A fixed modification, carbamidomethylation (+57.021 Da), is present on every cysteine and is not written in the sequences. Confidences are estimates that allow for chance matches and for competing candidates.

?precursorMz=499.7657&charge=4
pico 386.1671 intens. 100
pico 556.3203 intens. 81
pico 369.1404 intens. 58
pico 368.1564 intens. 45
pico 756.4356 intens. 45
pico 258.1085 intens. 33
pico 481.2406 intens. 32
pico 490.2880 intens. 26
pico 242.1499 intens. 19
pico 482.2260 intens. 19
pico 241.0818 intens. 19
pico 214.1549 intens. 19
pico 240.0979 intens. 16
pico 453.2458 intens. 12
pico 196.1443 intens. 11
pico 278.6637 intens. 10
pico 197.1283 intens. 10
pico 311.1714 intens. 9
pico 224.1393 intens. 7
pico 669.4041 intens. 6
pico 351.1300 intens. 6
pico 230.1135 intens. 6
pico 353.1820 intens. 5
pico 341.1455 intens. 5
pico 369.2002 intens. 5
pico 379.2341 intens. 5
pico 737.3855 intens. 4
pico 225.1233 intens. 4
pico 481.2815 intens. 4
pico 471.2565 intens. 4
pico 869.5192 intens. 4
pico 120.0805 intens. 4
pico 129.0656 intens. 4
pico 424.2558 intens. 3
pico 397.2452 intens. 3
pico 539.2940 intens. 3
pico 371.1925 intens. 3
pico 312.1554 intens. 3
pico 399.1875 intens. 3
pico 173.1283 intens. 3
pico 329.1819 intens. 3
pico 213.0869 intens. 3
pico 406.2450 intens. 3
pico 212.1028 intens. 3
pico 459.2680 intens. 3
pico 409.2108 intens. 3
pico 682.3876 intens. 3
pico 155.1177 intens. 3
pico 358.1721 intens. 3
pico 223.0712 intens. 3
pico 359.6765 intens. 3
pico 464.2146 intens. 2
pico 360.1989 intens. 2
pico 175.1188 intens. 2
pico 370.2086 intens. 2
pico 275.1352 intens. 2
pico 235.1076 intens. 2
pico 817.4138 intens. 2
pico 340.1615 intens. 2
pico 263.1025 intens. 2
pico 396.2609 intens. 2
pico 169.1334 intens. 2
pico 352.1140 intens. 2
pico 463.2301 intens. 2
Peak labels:
ion	m/z
y6	682.39
b6++	359.68
b7 +V	817.41
b7++	409.21
Match: HVHIACVIASPEGIDHIK
Estimated probability: 45%

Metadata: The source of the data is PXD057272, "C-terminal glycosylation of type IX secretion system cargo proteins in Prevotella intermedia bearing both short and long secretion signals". Organism of origin: Prevotella intermedia ATCC 25611 = DSM 20706. The sample: strain: ATCC 25611; medium: brain-heart infusion and tryptic soy broth with hemin, vitamin K and cysteine; time: 24 h growth. Proteolytic enzyme: trypsin. Acquisition instrument: Orbitrap Fusion Lumos.